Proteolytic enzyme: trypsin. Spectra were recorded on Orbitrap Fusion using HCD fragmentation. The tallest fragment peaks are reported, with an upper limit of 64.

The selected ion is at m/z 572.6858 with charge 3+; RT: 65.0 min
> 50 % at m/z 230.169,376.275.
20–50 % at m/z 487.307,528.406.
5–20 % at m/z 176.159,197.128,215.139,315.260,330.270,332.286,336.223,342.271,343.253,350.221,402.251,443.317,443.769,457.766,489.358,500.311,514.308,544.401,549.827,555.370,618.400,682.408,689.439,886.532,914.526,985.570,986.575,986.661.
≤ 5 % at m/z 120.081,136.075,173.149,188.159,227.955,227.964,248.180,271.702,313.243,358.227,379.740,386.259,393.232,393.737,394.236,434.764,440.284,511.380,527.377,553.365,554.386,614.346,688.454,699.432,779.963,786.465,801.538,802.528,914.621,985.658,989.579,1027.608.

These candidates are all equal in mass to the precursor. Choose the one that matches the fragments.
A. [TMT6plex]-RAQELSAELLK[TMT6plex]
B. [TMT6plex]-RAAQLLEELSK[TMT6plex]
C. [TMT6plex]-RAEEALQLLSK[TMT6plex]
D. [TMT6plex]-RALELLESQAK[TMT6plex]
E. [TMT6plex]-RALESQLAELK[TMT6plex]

E, namely [TMT6plex]-RALESQLAELK[TMT6plex].

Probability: 0.99
Matched peaks: 376.275 [y1+], 230.169 [whole tag], 457.766 [b6++], 689.439 [y4+], 489.358 [y2+], 618.400 [y3+], 914.526 [b6+], 886.532 [a6+], 350.221 [b4++], 549.827 [b8++], 514.308 [b7++], 682.408 [b4-NH3+], 786.465 [b5+], 614.346 [b9++], 802.528 [y5+], 553.365 [b3-NH3+], 393.737 [b5++], 699.432 [b4+], 1027.608 [b7+], 440.284 [b2-NH3+]